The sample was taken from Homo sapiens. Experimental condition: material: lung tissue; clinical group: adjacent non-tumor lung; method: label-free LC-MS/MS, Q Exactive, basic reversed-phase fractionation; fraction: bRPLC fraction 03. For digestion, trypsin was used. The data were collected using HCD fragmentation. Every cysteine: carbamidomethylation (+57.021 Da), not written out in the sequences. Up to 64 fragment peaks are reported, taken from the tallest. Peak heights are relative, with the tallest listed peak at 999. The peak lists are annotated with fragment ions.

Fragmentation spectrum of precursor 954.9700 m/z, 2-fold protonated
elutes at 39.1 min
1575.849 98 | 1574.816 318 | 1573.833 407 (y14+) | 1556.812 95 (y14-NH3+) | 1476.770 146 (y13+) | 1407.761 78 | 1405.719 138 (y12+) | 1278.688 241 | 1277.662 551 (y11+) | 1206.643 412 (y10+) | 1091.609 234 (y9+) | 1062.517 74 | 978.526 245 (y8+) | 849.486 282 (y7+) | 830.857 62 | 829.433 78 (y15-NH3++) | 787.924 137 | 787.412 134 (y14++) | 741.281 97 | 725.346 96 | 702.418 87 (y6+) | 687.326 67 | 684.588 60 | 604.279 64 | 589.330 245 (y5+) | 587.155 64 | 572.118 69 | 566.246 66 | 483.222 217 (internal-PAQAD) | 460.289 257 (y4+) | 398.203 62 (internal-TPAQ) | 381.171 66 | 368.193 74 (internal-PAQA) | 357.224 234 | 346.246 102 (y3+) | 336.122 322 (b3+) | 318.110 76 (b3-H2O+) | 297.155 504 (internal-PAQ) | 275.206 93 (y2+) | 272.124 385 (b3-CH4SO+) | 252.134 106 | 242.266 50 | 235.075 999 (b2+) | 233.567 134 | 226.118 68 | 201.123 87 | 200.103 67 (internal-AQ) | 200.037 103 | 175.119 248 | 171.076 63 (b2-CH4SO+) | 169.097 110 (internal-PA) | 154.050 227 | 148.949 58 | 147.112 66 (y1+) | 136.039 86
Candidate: SM[Oxidation]TPAQADLEFLENAKK - firm
PTMs: oxidation on M2; Chemical formula: C82H133N21O29S; Monoisotopic mass: 1907.9299 Da; Intensity explained: 68%; Bonds covered: 15 of 16; Source protein: Protein 4.1 (EPB41, P11171); Organism: Homo sapiens